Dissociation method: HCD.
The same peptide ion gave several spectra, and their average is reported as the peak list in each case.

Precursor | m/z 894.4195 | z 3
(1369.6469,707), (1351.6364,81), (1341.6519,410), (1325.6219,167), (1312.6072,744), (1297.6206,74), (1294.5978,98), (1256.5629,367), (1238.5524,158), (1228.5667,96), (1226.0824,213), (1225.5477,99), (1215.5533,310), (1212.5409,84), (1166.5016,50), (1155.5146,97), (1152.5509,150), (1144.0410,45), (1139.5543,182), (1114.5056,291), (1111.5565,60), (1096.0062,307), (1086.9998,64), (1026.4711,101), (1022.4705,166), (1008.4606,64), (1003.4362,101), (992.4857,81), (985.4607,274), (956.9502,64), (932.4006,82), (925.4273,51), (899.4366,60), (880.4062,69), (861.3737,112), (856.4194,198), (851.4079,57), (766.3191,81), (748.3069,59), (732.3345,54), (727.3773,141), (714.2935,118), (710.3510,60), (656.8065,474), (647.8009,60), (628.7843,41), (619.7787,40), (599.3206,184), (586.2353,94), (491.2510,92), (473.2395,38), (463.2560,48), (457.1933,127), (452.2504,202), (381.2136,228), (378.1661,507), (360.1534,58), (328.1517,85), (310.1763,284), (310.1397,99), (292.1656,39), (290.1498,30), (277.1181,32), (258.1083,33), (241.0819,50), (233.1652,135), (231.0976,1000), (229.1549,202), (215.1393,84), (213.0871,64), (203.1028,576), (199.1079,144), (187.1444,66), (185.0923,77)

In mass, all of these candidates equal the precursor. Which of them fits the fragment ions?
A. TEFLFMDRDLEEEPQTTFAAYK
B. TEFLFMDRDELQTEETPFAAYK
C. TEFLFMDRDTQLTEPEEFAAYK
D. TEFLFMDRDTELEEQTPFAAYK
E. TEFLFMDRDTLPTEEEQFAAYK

E, sequence TEFLFMDRDTLPTEEEQFAAYK. In terms of matched b and y ions, the counts are 14 for A, 14 for B, 17 for C, 17 for D and 24 for E.

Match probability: 0.99
Peaks accounted for: [(310.1763, "y2+"), (381.2136, "y3+"), (452.2504, "y4+"), (599.3206, "y5+"), (727.3773, "y6+"), (856.4194, "y7+"), (985.4607, "y8+"), (1114.5056, "y9+"), (1215.5533, "y10+"), (1312.6072, "y11+"), (656.8065, "y11++"), (899.4366, "y15++"), (956.9502, "y16++"), (1022.4705, "y17++"), (1096.0062, "y18++"), (1152.5509, "y19++"), (1226.0824, "y20++"), (231.0976, "b2+"), (378.1661, "b3+"), (491.2510, "b4+"), (1155.5146, "b9+"), (1256.5629, "b10+"), (628.7843, "b10++"), (1369.6469, "b11+"), (292.1656, "y2-H2O+"), (710.3510, "y6-NH3+"), (1294.5978, "y11-H2O+"), (647.8009, "y11-H2O++"), (1086.9998, "y18-H2O++"), (1144.0410, "y19-NH3++"), (213.0871, "b2-H2O+"), (360.1534, "b3-H2O+"), (473.2395, "b4-H2O+"), (1238.5524, "b10-H2O+"), (619.7787, "b10-H2O++"), (1351.6364, "b11-H2O+"), (203.1028, "a2+"), (463.2560, "a4+"), (1228.5667, "a10+"), (1341.6519, "a11+"), (187.1444, "internal-TL-CO"), (199.1079, "internal-PT"), (215.1393, "internal-TL"), (258.1083, "internal-EQ"), (277.1181, "internal-EF"), (290.1498, "internal-FAA"), (310.1397, "internal-PTE-H2O"), (328.1517, "internal-PTE"), (457.1933, "internal-PTEE"), (586.2353, "internal-PTEEE"), (714.2935, "internal-PTEEEQ")]